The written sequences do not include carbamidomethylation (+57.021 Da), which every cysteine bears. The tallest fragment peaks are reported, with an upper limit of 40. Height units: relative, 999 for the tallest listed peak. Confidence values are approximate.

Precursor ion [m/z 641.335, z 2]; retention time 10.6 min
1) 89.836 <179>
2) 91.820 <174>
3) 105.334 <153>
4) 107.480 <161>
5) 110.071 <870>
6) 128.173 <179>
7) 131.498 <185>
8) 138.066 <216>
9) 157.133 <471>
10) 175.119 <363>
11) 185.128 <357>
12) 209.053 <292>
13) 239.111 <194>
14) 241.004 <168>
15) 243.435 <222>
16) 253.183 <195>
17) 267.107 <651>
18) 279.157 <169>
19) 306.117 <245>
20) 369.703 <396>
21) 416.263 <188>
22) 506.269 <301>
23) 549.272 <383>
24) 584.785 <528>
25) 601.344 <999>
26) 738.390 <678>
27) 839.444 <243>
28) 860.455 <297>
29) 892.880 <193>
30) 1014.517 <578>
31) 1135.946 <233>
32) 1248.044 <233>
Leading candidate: IAGNSTHGQLAGR
How sure: very high
Lower-ranked matches: none
Modifications: none
Calculated mass: 1280.6585 Da
Matched intensity: 53%
Bond coverage: 7 of 12
Species: Nitrospira moscoviensis
Fragment matches: [(110.071, "imm(H)"), (157.133, "a2"), (175.119, "y1"), (185.128, "b2"), (239.111, "int. TH"), (369.703, "y7 2+"), (416.263, "y4"), (549.272, "y11 2+"), (584.785, "y12 2+"), (601.344, "y6"), (738.390, "y7"), (839.444, "y8")]

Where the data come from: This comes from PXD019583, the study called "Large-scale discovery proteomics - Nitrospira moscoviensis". The sample under study is from Nitrospira moscoviensis. Deep discovery proteomics of the nitrite-oxidizing bacterium Nitrospira moscoviensis grown on nitrite in a membrane bioreactor, to confirm expression of a genome-scale metabolic model. A soluble/whole-cell protein digest was split into 8 high pH reversed-phase fractions, and a membrane protein fraction was digested with five protease schemes; each was injected in duplicate. Recorded for this sample: run type: fraction series; strain: M-1; genome: NZ_CP011801.1; material: cells; medium: NOB mineral salts medium with nitrite; setting: membrane bioreactor, steady state; extract: soluble protein fraction, high pH reversed-phase fractionated; fraction: high pH fraction 8. enzyme=trypsin. Instrument for these spectra: Q Exactive.